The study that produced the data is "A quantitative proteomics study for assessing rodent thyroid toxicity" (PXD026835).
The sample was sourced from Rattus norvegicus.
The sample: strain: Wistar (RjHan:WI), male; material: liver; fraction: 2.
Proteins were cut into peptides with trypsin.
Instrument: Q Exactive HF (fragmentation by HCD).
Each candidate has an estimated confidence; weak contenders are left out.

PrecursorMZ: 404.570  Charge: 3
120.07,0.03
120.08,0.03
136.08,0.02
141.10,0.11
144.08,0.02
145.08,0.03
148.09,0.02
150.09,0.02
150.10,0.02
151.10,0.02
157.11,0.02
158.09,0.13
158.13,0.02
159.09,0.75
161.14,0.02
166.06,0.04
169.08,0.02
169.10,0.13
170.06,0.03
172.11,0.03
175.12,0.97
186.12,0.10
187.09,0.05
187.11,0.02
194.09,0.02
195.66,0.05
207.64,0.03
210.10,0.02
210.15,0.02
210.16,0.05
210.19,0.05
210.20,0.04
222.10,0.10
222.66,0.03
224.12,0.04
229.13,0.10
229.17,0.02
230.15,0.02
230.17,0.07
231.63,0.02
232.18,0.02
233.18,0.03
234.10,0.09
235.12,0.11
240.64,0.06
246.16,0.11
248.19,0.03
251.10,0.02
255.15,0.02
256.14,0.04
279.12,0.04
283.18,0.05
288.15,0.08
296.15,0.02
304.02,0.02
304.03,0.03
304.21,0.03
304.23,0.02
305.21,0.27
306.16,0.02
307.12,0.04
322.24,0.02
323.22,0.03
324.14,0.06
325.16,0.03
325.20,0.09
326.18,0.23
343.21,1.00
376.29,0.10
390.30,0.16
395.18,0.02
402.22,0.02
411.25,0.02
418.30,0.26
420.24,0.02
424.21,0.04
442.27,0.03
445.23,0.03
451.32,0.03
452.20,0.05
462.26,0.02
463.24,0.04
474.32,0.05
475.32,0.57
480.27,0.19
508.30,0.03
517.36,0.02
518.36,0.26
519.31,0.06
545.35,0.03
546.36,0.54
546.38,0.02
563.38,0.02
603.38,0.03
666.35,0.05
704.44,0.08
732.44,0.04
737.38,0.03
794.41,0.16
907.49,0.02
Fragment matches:
* 175.12 = y1
* 246.16 = y2
* 343.21 = y3
* 172.11 = y3 2+
* 480.27 = y4
* 240.64 = y4 2+
* 666.35 = y5
* 737.38 = y6
* 794.41 = y7
* 418.30 = b1
* 475.32 = b2
* 546.36 = b3
* 732.44 = b4
* 157.11 = y1-H2O
* 158.09 = y1-NH3
* 229.13 = y2-NH3
* 325.20 = y3-H2O
* 326.18 = y3-NH3
* 462.26 = y4-H2O
* 463.24 = y4-NH3
* 325.16 = y5-NH3 2+
* 390.30 = a1
* 518.36 = a3
* 704.44 = a4
* 141.10 = internal PA-CO
* 169.10 = internal PA
* 235.12 = internal HP
* 296.15 = internal WH-CO
* 306.16 = internal HPA
* 324.14 = internal WH
* 395.18 = internal AWH
* 452.20 = internal GAWH
* 159.09 = W immonium
* 305.21 = intact tag
Interpretation: [TMTpro]-IGAWHPAR
Est. probability: 99%
Mods: a TMTpro tag on the N-terminus | Chemical formula: C50[13C]7H87N15[15N]2O12 | Bonds covered: 7 of 7 | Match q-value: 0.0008 | Precursor neutral mass: 1210.688 Da | Stretches of unproven order: none